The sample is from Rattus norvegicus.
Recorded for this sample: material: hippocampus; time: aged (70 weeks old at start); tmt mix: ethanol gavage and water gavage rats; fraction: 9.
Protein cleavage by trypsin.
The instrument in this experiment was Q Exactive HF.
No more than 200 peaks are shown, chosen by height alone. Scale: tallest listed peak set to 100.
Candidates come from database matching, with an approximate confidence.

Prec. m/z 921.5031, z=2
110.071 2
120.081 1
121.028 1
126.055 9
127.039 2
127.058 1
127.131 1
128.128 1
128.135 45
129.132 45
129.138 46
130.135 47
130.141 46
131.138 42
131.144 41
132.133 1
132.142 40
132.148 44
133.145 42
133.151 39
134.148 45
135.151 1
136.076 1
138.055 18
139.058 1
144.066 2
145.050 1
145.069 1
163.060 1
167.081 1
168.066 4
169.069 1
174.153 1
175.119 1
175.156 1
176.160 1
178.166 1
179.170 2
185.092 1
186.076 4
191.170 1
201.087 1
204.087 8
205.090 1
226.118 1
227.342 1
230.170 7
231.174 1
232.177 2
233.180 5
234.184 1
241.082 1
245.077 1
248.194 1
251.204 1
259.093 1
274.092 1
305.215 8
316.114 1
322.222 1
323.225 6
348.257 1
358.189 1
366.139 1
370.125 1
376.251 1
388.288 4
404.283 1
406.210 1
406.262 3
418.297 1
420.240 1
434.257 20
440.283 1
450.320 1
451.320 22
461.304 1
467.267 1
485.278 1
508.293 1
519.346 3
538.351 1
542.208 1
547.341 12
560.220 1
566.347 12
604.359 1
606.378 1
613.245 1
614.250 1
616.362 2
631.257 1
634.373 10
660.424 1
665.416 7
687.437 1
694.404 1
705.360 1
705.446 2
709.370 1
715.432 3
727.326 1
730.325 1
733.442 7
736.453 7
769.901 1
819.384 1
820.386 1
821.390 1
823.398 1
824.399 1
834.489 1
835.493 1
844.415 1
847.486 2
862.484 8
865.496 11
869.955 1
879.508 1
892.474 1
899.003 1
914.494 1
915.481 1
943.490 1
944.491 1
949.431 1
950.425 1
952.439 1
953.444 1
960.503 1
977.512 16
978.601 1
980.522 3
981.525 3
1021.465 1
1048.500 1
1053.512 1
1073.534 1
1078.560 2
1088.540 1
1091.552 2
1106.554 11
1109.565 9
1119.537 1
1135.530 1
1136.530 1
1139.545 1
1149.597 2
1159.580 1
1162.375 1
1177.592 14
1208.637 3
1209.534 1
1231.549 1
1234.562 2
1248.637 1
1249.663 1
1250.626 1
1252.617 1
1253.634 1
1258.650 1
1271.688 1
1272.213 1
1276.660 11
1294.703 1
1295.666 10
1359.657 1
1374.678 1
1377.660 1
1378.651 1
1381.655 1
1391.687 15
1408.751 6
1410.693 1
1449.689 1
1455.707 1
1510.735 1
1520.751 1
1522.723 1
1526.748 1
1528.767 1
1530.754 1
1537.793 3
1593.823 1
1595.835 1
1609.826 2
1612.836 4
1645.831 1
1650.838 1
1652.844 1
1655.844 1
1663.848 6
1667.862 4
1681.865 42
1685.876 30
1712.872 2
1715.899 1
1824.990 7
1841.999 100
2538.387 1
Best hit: [TMTpro]-EISVEDEAVDK[TMTpro]
Chance of being right: 99%
PTMs: a TMTpro tag on the N-terminus and a TMTpro tag on K11 | Calculated mass: 1840.9915 Da | Mass error: +0.1 ppm | Explained intensity: 79% | Cleavages seen: 10 of 10 | Protein match: Glucosidase, alpha; neutral C (Ganc, D4A7G5) | Protein positions: 8-18 | Precursor neutral mass: 1840.992 Da
Fragment matches:
- reporter ion, 127.131
- reporter ion, 128.128
- reporter ion, 128.135
- reporter ion, 129.132
- reporter ion, 129.138
- reporter ion, 130.135
- reporter ion, 130.141
- reporter ion, 131.138
- reporter ion, 131.144
- reporter ion, 132.142
- reporter ion, 132.148
- reporter ion, 133.145
- reporter ion, 133.151
- reporter ion, 134.148
- reporter ion, 135.151
- internal EA, 201.087
- internal ED, 245.077
- cleaved tag, 305.215
- internal DEA, 316.114
- a1, 406.262
- b1, 434.257
- y1, 451.320
- a2, 519.346
- b2, 547.341
- y2, 566.347
- a3, 606.378
- b3-18, 616.362
- b3, 634.373
- y3, 665.416
- a4, 705.446
- b4-18, 715.432
- b4, 733.442
- y4, 736.453
- a5, 834.489
- y5-18, 847.486
- b5, 862.484
- y5, 865.496
- b6, 977.512
- y6, 980.522
- y6 M+1, 981.525
- a7, 1078.560
- b7-18, 1088.540
- y7-18, 1091.552
- b7, 1106.554
- y7, 1109.565
- a8, 1149.597
- b8-18, 1159.580
- b8, 1177.592
- y8, 1208.637
- b9-18, 1258.650
- b9, 1276.660
- y9, 1295.666
- b10, 1391.687
- y10, 1408.751
- prec, 1841.999